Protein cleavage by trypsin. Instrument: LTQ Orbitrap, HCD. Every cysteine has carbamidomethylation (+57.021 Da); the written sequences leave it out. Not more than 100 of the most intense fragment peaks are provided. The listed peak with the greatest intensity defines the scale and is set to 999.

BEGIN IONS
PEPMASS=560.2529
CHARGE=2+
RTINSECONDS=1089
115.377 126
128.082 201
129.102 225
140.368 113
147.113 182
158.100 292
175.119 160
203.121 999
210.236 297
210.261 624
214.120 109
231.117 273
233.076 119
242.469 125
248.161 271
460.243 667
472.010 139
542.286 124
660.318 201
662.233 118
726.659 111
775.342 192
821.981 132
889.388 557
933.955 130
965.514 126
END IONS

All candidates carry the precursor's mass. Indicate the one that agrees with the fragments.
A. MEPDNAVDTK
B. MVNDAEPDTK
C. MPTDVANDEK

Option B: MVNDAEPDTK. Compare the matched b and y ions: 2 for A, 7 for B and 1 for C.

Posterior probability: 99%
Peaks accounted for:
ion	m/z
a2	203.12
y4	460.24
y8	889.39
b2	231.12
y2	248.16
y1-H2O	129.10
y6	660.32
y7	775.34
y1	147.11
int. VN	214.12